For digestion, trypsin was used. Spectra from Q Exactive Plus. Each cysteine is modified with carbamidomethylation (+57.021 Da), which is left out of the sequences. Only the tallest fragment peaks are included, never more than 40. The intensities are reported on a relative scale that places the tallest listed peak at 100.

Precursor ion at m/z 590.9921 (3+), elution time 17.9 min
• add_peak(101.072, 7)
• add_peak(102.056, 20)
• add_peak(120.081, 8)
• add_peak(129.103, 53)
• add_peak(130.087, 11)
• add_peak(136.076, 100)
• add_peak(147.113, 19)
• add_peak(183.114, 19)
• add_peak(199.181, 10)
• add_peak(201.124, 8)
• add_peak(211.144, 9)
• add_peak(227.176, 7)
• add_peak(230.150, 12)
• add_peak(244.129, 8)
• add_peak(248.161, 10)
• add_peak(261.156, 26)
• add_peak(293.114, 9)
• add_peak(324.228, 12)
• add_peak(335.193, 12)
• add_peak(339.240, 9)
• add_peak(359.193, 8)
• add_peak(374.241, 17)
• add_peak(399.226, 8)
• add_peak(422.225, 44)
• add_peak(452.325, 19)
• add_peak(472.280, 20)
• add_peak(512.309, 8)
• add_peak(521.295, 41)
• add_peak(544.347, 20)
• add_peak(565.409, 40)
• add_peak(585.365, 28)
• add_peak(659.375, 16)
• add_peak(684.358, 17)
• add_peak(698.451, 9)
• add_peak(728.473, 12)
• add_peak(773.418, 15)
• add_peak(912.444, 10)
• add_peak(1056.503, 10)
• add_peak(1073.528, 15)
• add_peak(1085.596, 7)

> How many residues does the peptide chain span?
It contains 16 residues.

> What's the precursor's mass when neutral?
It is 1769.954 Da, since (m/z − 1.00728) × 3 gives that value.

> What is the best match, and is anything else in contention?
TKEIIIGNENDGLLNK
Confidence: high, 99%
Runners-up: nothing close

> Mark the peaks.
102.06 imm. E | 129.10 y1-H2O | 130.09 y1-NH3 | 147.11 y1 | 230.15 b2 | 244.13 y2-NH3 | 261.16 y2 | 359.19 b3 | 374.24 y3 | 399.23 int DGLL | 472.28 b4 | 544.35 y5 | 585.37 b5 | 659.38 y6 | 698.45 b6 | 773.42 y7 | 1056.50 y10-NH3 | 1073.53 y10

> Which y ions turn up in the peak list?
y1, y2, y3, y5, y6, y7 and y10.

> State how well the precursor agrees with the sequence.
The calculated m/z comes out at 590.9914, for an error of +1.2 ppm.